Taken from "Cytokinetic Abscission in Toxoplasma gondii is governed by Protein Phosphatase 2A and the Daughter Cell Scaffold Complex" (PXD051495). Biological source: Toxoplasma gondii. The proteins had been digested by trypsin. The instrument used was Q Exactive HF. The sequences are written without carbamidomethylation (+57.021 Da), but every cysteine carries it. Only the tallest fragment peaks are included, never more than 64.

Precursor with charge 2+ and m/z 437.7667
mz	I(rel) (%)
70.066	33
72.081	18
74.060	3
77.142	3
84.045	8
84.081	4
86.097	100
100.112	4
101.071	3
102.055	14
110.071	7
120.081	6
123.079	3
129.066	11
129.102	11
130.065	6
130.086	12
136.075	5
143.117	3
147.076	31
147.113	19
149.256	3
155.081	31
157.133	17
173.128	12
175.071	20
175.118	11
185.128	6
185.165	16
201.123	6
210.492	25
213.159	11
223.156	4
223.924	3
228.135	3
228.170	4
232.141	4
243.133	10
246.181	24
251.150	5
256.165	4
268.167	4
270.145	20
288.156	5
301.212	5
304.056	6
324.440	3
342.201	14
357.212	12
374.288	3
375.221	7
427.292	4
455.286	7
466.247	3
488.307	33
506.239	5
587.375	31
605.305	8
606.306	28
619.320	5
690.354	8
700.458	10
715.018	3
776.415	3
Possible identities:
* SSILLDVK: 30%
* SSLVIEVK: 30%
What each peak is, assuming the first: {"147.113": "y1", "246.181": "y2", "587.375": "y5", "700.458": "y6", "175.071": "b2", "288.156": "b3", "129.102": "y1-18", "130.086": "y1-17", "228.170": "y2-18", "270.145": "b3-18", "147.076": "a2", "342.201": "LLD internal", "427.292": "SILL internal", "455.286": "ILLD internal", "72.081": "imm. V", "84.081": "imm. K-17", "86.097": "imm. L/I"}